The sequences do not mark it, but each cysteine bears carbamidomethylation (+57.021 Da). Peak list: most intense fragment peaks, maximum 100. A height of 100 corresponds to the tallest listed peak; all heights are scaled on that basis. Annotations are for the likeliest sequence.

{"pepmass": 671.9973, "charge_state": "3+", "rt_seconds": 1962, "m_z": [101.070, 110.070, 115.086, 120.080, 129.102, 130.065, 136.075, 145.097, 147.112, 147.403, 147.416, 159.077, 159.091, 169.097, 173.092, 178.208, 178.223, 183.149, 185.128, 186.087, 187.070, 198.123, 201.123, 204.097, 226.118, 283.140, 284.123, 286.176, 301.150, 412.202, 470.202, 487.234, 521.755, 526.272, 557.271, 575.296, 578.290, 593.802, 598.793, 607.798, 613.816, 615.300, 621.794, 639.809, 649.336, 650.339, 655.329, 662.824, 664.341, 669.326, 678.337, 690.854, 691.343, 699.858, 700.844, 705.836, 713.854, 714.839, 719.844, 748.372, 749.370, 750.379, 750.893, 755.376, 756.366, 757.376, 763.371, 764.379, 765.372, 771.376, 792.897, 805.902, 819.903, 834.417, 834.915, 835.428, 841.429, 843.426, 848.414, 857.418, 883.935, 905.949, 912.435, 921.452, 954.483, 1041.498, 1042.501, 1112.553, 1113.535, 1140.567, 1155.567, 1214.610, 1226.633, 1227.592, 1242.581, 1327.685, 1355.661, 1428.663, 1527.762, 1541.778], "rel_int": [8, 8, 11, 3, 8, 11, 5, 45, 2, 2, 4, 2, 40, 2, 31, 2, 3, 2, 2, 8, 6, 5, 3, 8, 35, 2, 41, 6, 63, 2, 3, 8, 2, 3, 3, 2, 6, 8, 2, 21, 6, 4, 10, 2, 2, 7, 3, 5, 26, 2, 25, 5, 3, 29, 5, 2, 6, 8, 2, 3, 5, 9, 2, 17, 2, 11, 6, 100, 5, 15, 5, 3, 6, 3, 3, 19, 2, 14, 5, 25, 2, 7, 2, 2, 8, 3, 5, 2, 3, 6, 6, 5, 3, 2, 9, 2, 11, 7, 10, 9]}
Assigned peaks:
- 764.379: b(14) 2+
- 301.150: y(3)
- 145.097: a(2)
- 284.123: y(3)-NH3
- 159.091: imm(W)
- 226.118: internal-PQ
- 173.092: b(2)
- 699.858: b(13) 2+
- 664.341: b(12) 2+
- 857.418: b(15) 2+
- 607.798: b(11) 2+
- 755.376: b(14)-H2O 2+
- 1527.762: b(14)
- 186.087: y(2)-H2O
- 204.097: y(2)
- 110.070: imm(H)
- 101.070: imm(Q)
- 905.949: b(16) 2+
- 286.176: b(3)
- 187.070: y(2)-NH3
- 690.854: b(13)-H2O 2+
- 848.414: b(15)-H2O 2+
- 198.123: internal-PQ-CO
- 136.075: imm(Y)
- 1214.610: b(11)
- 691.343: b(13)-NH3 2+
- 201.123: internal-LS
- 470.202: y(4)-NH3
- 655.329: b(12)-H2O 2+
- 526.272: b(10) 2+
- 912.435: y(16)-H2O 2+
- 412.202: internal-WPQ
- 1327.685: b(12)
- 598.793: b(11)-H2O 2+
- 921.452: y(16) 2+
- 283.140: y(3)-H2O
- 185.128: internal-AL
Match: TALSNSPHSRYLAEWPQG
Assignment confidence: 99%
Error: -0.2 ppm
Share of listed intensity explained: 62%
Bonds covered: 9 of 17
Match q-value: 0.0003
Observed mass: 2012.970 Da
Termini: one end was not made by the enzyme
Order not shown by the fragments: T1-A2, S4-R10, Q17-G18

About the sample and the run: Mass spectrometer Orbitrap Fusion ETD, fragmentation HCD. No biological sample was used; the peptides were synthesised.